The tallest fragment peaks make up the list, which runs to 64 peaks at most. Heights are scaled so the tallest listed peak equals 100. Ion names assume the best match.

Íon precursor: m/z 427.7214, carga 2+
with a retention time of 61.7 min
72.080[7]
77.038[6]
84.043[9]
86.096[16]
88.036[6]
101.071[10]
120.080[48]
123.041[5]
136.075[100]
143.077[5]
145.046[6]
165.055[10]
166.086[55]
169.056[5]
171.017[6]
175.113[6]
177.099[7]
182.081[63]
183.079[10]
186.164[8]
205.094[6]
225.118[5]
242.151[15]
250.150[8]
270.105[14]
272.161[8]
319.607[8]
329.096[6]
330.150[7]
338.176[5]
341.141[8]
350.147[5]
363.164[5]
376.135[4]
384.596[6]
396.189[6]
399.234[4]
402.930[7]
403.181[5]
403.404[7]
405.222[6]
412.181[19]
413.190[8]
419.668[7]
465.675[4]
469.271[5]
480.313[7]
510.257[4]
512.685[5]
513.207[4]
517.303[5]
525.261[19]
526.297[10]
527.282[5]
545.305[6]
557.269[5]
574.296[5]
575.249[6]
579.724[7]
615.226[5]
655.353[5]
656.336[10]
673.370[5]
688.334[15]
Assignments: 182.081 = y1, 242.151 = b2, 469.271 = b4, 526.297 = b5, 673.370 = b6, 655.353 = b6-18, 656.336 = b6-17, 72.080 = imm. V, 86.096 = imm. L/I, 101.071 = imm. Q, 120.080 = imm. F, 136.075 = imm. Y
First choice: LQVQGFY
ID confidence: good
Calculated mass: 853.4334 Da | Precursor mass error: -6.0 ppm | Matched intensity: 42% | Bonds covered: 4 of 6 | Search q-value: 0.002 | Termini: one end was not made by the enzyme | Residues the ladder does not order: L1-Q2, V3-Q4

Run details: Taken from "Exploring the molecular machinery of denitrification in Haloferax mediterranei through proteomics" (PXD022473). The sample was prepared from Haloferax mediterranei ATCC 33500. The protein sample was treated with trypsin for digestion. The fragmentation method was CID.